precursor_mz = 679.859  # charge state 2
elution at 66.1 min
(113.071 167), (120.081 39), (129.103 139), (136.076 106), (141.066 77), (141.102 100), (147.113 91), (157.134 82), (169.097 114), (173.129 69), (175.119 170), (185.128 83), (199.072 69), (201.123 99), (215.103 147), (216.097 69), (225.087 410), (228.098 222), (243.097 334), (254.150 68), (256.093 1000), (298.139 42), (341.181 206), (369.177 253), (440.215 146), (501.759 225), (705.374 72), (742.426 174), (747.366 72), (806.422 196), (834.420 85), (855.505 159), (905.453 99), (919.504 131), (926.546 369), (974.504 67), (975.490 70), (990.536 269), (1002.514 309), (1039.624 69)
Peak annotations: 175.119 = y_1 +R, 806.422 = y_6, 919.504 = y_7 +I, 990.536 = y_8 +A, 141.066 = b_1 +(+26)-N, 256.093 = b_2 +D, 369.177 = b_3 +I, 440.215 = b_4 +A, 742.426 = y_6-CH4SO, 855.505 = y_7-CH4SO, 926.546 = y_8-CH4SO, 1039.624 = y_9-CH4SO, 113.071 = a_1, 228.098 = a_2, 341.181 = a_3, 157.134 = int. IA-CO, 185.128 = int. IA
Ranking:
1. (+26)-NDIAINELM(ox)KR, probable
Calculated monoisotopic mass: 1357.7024 Da; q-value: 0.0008; Taxon: Homo sapiens; Observed mass: 1357.703 Da; Order not shown by the fragments: N6-K10

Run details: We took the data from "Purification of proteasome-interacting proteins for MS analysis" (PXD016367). Source species: Homo sapiens. The study screens for proteins that interact with the proteasome in human HCT116 cells. Cells with an endogenous PSMD6-EGFP-3xFLAG knock-in and untagged wild-type cells were formaldehyde cross-linked, and proteasome complexes were affinity-purified with anti-FLAG beads for LC-MS/MS, with wild type as the background control. Sample details: strain: HCT116; material: cells; genotype: PSMD6-EGFP-3xFLAG knock-in (homozygous); treatment: formaldehyde cross-linking 0.2%; extract: anti-FLAG pull-down, FLAG peptide elution. The enzyme used for digestion was trypsin. Mass spectrometer Q Exactive, fragmentation HCD.